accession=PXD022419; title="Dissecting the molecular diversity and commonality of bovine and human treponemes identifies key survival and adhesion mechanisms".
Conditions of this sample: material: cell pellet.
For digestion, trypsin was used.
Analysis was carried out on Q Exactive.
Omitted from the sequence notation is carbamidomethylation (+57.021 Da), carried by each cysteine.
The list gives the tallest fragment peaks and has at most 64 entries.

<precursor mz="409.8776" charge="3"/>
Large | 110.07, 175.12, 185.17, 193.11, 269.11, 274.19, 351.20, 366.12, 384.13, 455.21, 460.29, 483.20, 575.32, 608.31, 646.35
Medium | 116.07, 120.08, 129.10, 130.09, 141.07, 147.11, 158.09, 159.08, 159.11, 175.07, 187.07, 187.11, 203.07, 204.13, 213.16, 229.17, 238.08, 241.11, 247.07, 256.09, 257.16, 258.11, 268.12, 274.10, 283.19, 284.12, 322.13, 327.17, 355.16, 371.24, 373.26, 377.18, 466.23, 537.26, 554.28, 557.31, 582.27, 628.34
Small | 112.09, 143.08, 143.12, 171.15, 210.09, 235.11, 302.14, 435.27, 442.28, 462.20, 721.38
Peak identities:
mz,ion
175.12,y1
274.19,y2
373.26,y3
460.29,y4
575.32,y5
646.35,y6
269.11,b2
384.13,b3
483.20,b4
582.27,b5
158.09,y1-NH3
257.16,y2-NH3
442.28,y4-H2O
557.31,y5-H2O
628.34,y6-H2O
537.26,y10-NH3++
366.12,b3-H2O
241.11,a2
455.21,a4
554.28,a5
159.08,internal AD-CO
159.11,internal SV-CO
175.07,internal DS-CO
187.07,internal AD
187.11,internal SV
203.07,internal DS
247.07,internal MD
256.09,internal ADS-H2O
274.10,internal ADS
284.12,internal DSV-H2O
302.14,internal DSV
110.07,imm(H)
112.09,imm(R-NH3)
Possible identities:
1. HMDVVADSVVR | very high
Modifications: none
Elemental formula: C51H86N16O17S
Calculated mass: 1226.6078 Da
Bond coverage: 9 of 10
From protein: Tyrosine phenol-lyase (tpl, A0A0B7GY79)
Order not fixed by the main ion series: H1-M2